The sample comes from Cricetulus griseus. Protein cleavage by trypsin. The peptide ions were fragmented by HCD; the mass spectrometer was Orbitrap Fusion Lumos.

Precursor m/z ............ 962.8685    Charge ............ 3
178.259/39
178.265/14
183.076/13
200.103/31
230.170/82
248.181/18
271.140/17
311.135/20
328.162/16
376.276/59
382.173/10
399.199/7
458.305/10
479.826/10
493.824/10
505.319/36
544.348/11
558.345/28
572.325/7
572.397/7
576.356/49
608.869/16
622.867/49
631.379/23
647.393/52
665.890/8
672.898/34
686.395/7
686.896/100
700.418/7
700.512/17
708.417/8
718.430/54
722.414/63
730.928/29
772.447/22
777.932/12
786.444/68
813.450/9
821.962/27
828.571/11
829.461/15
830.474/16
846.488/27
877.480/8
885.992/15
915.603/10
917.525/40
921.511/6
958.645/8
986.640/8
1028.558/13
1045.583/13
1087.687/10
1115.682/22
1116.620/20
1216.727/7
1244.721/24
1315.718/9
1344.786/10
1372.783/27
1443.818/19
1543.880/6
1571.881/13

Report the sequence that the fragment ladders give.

A neutral mass of 2885.584 Da follows from the precursor at m/z 962.8685 with charge 3+.

y series, read from the C-terminus, beginning at water plus a proton (19.018):
y1 376.276: +357.258 = K(+229.16)
y2 505.319: +129.043 = E
y3 576.356: +71.037 = A
y4 647.393: +71.037 = A
y5 718.430: +71.037 = A
y6 846.488: +128.058 = Q
y7 917.525: +71.037 = A
y8 1045.583: +128.058 = Q
y9 1116.620: +71.037 = A
y11 1315.718: +199.098 = maybe A + Q; order not shown
The last y ion falls 1570.87 short of MH+, which corresponds to residues not identified by this step

b series, read from the N-terminus, beginning at a proton (1.007):
b2 700.512: +699.505 = maybe K(+229.16) + L/I, after taking off the terminal +229.16; order not shown
b3 828.571: +128.059 = Q
b4 915.603: +87.032 = S
b5 986.640: +71.037 = A
b6 1115.682: +129.042 = E
b7 1244.721: +129.039 = E
b8 1372.783: +128.062 = Q
b9 1443.818: +71.035 = A
b10 1571.881: +128.063 = Q

Reading, N- to C-terminus: {699.505}QSAEEQAQ{199.098}AQAQAAAEK[+229.1629] (unresolved stretches are given as masses).

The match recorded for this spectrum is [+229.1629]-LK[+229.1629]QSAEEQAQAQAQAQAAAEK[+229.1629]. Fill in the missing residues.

The gap of 699.505 is [+229.1629]-LK[+229.1629], calculated 699.505.
The gap of 199.098 is AQ, calculated 199.096.
The whole peptide comes to 2885.582 Da, against 2885.584 measured.

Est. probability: 0.99
Identified fragments: 376.28 y1 | 505.32 y2 | 576.36 y3 | 647.39 y4 | 718.43 y5 | 846.49 y6 | 917.53 y7 | 1045.58 y8 | 1116.62 y9 | 1315.72 y11 | 700.51 b2 | 828.57 b3 | 915.60 b4 | 458.31 b4²⁺ | 986.64 b5 | 493.82 b5²⁺ | 1115.68 b6 | 558.35 b6²⁺ | 1244.72 b7 | 622.87 b7²⁺ | 1372.78 b8 | 686.90 b8²⁺ | 1443.82 b9 | 722.41 b9²⁺ | 1571.88 b10 | 786.44 b10²⁺ | 821.96 b11²⁺ | 885.99 b12²⁺ | 921.51 b13²⁺ | 700.42 y5-H2O | 829.46 y6-NH3 | 1028.56 y8-NH3 | 777.93 b10-NH3²⁺ | 813.45 b11-NH3²⁺ | 877.48 b12-NH3²⁺ | 958.65 a5 | 1087.69 a6 | 1216.73 a7 | 1344.79 a8 | 1543.88 a10 | 200.10 internal QA | 271.14 internal AQA | 328.16 internal QAQ | 399.20 internal QAQA | 230.17 cleaved tag